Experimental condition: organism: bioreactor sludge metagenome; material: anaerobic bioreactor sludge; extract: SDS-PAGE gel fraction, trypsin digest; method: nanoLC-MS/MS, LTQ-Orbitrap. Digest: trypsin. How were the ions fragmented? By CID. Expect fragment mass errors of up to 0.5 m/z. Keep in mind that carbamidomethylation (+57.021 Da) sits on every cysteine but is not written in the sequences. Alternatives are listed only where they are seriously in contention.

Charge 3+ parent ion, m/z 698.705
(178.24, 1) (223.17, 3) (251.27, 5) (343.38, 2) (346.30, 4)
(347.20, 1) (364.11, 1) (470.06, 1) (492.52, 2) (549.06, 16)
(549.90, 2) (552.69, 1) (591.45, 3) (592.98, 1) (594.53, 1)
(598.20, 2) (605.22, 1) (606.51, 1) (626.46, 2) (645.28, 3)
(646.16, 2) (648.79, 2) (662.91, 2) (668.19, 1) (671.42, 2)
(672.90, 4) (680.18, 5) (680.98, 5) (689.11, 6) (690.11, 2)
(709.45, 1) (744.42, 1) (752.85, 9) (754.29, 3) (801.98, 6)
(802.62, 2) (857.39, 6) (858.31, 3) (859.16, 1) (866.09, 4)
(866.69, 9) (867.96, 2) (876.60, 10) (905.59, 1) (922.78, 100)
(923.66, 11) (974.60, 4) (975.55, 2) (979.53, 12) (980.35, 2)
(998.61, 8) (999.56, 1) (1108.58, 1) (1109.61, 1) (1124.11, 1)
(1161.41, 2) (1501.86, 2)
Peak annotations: 549.06 is y11^2+ | 752.85 is y14^2+ | 801.98 is y15^2+ | 866.09 is y16^2+ | 922.78 is y17^2+ | 251.27 is b2 | 591.45 is b5 | 754.29 is b6 | 998.61 is b8 | 876.60 is b16^2+ | 974.60 is b18^2+ | 346.30 is b3-H2O | 223.17 is a2 | 999.56 is b8 M+1
Best hit: HIIQVYEDTGGVRPGEPVK (0.99)
Mods: none; Explained intensity: 61%; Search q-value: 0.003; Order not fixed by the main ion series: H1-I2, E7-D8, T9-E16, P17-V18